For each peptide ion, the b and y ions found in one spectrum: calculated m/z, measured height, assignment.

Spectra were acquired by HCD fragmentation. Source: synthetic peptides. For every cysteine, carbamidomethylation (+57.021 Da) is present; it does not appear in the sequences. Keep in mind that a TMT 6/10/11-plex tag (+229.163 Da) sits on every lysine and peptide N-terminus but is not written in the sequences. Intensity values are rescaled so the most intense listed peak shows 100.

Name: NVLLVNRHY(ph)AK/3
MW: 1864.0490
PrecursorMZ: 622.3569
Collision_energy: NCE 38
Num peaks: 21
344.213 100 b1
376.276 53 y1
414.204 60 y4^2
443.282 81 b2
447.313 64 y2
492.255 31 y5^2
519.835 82 b7^2
549.276 26 y6^2
556.366 89 b3
588.364 24 b8^2
598.811 19 y7^2
655.353 21 y8^2
669.450 73 b4
690.343 40 y3
709.879 13 b9^2
711.895 28 y9^2
745.398 12 b10^2
761.429 25 y10^2
768.518 34 b5
827.401 46 y4
882.561 16 b6

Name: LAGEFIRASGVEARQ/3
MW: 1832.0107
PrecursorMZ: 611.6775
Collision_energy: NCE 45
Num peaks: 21
147.076 22 y1
303.178 4 y2
343.254 33 b1
374.215 47 y3
414.291 19 b2
471.313 24 b3
487.262 2 y9^2
503.257 8 y4
508.808 6 b7^2
600.355 100 b4
616.353 29 b10^2
617.339 6 y11^2
659.347 10 y6
665.888 15 b11^2
681.860 8 y12^2
730.409 28 b12^2
746.379 22 y7
747.424 51 b5
765.927 10 b13^2
817.416 26 y8
860.508 12 b6

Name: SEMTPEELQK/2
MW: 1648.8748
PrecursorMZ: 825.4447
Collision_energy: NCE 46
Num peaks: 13
317.202 38 b1
376.276 25 y1
446.245 100 b2
504.334 14 y2
577.285 45 b3
617.418 8 y3
678.333 21 b4
746.461 4 y4
775.386 1 b5
875.504 1 y5
904.428 7 b6
972.556 5 y6
1033.471 4 b7

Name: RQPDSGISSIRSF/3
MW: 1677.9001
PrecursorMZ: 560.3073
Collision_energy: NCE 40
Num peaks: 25
166.086 13 y1
193.639 8 b1^2
253.118 10 y2
257.669 13 b2^2
306.195 3 b3^2
363.708 100 b4^2
386.271 11 b1
407.224 5 b5^2
409.219 8 y3
435.735 14 b6^2
492.277 10 b7^2
514.330 3 b2
522.303 10 y4
535.793 14 b8^2
579.309 23 b9^2
609.336 13 y5
635.851 7 b10^2
696.367 41 y6
809.452 6 y7
866.473 10 y8
870.463 5 b6
953.505 34 y9
1068.532 2 y10
1157.611 2 b9
1165.585 6 y11

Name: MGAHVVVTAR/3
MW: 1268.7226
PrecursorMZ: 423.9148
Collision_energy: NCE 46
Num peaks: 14
175.119 35 y1
246.156 6 y2
313.668 8 b4^2
347.204 9 y3
361.211 27 b1
363.202 1 b5^2
391.238 1 y7^2
418.232 92 b2
446.272 15 y4
462.270 16 b7^2
489.269 100 b3
545.341 19 y5
626.328 8 b4
644.409 6 y6